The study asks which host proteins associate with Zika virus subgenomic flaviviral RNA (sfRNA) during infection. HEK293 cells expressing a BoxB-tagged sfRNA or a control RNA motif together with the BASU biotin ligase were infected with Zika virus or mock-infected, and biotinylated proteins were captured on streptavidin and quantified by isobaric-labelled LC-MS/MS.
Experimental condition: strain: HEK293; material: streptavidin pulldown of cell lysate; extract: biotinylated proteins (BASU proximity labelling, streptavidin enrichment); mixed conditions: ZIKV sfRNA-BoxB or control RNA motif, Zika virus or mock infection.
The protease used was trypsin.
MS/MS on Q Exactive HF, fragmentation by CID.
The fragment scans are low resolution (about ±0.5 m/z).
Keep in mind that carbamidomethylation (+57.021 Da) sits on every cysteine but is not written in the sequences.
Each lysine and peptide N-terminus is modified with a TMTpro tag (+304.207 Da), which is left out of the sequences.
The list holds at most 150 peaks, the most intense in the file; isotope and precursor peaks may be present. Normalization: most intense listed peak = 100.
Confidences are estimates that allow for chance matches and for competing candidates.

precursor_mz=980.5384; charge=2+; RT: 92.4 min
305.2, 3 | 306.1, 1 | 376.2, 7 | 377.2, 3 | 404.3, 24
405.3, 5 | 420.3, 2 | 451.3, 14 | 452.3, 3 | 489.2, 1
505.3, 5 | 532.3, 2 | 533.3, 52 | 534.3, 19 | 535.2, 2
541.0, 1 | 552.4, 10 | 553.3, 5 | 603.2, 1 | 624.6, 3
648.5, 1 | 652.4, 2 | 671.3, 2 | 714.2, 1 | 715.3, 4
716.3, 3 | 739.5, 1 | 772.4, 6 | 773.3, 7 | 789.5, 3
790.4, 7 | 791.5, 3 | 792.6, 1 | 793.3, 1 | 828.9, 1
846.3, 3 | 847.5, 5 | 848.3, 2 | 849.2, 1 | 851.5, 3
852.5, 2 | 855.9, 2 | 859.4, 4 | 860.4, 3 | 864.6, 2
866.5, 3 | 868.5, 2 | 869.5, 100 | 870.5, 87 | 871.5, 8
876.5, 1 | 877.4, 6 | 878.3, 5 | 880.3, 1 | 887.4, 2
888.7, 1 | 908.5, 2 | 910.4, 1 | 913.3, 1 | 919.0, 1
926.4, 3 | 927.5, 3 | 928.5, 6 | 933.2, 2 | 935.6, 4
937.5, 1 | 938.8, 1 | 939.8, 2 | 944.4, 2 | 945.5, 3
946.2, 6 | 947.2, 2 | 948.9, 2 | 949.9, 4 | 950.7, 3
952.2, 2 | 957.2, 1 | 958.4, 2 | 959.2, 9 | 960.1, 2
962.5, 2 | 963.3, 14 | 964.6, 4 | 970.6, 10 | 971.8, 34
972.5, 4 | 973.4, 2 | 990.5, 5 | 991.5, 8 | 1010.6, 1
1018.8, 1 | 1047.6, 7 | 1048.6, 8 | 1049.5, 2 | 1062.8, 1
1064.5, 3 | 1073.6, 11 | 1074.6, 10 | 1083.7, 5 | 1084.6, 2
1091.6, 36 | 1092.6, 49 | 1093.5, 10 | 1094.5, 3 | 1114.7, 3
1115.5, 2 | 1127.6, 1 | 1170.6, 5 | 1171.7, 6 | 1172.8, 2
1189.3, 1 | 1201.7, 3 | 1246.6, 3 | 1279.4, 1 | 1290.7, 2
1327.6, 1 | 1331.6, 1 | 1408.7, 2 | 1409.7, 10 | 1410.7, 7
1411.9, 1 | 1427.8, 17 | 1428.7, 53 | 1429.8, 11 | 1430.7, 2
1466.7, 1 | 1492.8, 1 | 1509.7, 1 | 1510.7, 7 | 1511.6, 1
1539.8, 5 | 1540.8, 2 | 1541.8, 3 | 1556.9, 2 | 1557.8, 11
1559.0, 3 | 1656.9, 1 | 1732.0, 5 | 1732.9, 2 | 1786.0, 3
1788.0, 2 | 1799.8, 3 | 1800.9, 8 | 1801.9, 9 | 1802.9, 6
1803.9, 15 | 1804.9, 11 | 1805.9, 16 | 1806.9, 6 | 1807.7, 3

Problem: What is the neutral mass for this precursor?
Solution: Multiplying (m/z − 1.00728) by 2 gives a neutral mass of 1959.062 Da.

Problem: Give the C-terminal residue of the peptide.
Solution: K = lysine.

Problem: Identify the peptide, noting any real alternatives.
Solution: VEPCSLTPGYTK, 99%

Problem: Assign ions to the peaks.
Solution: 451.3 y1; 552.4 y2; 715.3 y3; 869.5 y5; 970.6 y6; 1083.7 y7; 1427.8 y10; 404.3 b1; 533.3 b2; 790.4 b4; 877.4 b5; 990.5 b6; 1091.6 b7; 1408.7 b10; 851.5 y5-H2O; 1409.7 y10-H2O; 1539.8 y11-NH3; 859.4 b5-H2O; 972.5 b6-H2O; 1073.6 b7-H2O; 376.2 a1; 505.3 a2; 971.8 prec-H2O 2+; 405.3 b1 isotope; 452.3 y1 isotope; 534.3 b2 isotope; 716.3 y3 isotope; 791.5 b4 isotope; 973.4 b6-H2O isotope; 1084.6 y7 isotope; 1540.8 y11-NH3 isotope